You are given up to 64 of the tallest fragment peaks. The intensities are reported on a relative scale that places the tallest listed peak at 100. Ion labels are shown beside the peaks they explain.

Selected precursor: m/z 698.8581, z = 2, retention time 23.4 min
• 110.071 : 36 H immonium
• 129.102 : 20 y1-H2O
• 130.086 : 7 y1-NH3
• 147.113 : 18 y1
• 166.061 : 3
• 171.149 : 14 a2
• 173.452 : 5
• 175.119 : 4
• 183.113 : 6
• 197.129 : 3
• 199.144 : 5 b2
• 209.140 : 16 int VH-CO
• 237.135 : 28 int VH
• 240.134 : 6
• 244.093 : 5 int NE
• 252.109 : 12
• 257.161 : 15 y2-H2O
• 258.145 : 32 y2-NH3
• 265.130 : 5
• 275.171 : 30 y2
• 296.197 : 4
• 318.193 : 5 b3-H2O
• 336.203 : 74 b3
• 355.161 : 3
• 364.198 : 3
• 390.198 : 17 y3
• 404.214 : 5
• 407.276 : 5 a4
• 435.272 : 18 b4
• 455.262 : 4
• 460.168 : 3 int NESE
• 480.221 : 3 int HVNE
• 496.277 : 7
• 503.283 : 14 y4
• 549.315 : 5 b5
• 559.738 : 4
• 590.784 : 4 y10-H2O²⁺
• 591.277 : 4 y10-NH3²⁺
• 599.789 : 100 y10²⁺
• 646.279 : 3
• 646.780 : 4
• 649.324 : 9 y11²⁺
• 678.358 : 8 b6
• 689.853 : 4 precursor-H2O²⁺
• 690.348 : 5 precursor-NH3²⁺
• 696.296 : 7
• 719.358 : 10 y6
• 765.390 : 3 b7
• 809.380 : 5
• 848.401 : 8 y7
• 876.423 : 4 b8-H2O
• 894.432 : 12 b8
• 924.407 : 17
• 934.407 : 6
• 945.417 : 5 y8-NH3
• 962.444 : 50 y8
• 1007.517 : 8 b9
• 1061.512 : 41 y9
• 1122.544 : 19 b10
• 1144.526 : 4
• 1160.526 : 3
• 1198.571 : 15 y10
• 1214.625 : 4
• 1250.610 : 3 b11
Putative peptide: VVHVNESEIDQK 99%
Modifications: none | Calculated monoisotopic mass: 1395.6994 Da | Precursor error: +1.6 ppm | Bonds covered: 11 of 11 | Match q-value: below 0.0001 | Precursor neutral mass: 1395.702 Da | Residues whose order the peaks leave open: none

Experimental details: The study's record names Sulfurospirillum multivorans and Sulfurospirillum cavolei NBRC 109482. Sample details: material: cells; extract: crude extract, short SDS gel cleanup. Digest: trypsin. Instrument used: Orbitrap Fusion. Fragmentation used: HCD.